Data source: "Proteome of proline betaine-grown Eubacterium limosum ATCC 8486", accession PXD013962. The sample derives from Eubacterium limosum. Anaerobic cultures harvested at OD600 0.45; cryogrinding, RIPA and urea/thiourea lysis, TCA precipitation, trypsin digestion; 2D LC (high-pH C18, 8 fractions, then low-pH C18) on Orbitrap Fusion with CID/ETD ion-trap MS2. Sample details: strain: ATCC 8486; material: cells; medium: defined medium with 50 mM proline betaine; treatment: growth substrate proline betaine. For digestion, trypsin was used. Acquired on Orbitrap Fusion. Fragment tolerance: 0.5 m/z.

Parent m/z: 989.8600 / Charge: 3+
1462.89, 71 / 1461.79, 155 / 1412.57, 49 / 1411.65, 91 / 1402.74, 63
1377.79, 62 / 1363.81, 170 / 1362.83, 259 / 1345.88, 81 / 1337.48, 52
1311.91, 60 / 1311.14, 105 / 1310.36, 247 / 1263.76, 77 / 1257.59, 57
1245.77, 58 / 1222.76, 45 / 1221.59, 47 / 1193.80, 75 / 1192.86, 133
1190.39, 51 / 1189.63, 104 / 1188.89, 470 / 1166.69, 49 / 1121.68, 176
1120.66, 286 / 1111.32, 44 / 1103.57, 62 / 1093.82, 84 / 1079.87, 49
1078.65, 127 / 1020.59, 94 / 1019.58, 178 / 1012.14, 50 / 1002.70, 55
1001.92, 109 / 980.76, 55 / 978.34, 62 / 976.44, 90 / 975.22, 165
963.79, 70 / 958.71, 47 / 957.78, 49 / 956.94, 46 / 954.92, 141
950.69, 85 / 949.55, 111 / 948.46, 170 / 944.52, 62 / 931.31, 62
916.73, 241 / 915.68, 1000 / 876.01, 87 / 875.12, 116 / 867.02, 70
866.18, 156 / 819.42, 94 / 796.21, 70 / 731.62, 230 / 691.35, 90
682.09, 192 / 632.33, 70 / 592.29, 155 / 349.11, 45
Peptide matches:
1. VPVPTGSLTQLVAVVEGTVTAEQVNEAMK, 0.99
PTMs: none; Formula: C129H219N33O44S; Theoretical neutral mass: 2966.5634 Da; Precursor error: -1.8 ppm; Matched intensity: 67%; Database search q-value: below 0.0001; From protein: Glyceraldehyde-3-phosphate dehydrogenase (gap, A0AAC9QQJ1); Order not shown by the fragments: V1-V12, G17-T18, N25-E26
Peak annotations: 349.11 is y3, 592.29 is y5, 691.35 is y6, 819.42 is y7, 948.46 is y8, 1019.58 is y9, 1120.66 is y10, 1192.86 is b12, 1263.76 is b13, 1362.83 is b14, 682.09 is b14(2+), 1461.79 is b15, 731.62 is b15(2+), 796.21 is b16(2+), 875.12 is b18(2+), 975.22 is b20(2+), 1188.89 is b24(2+), 1310.36 is b26(2+), 1345.88 is b27(2+), 1411.65 is b28(2+), 1103.57 is y10-NH3, 866.18 is b18-H2O(2+), 915.68 is b19-H2O(2+), 949.55 is y8 M+1, 1020.59 is y9 M+1, 1121.68 is y10 M+1, 1193.80 is b12 M+1, 1363.81 is b14 M+1, 1462.89 is b15 M+1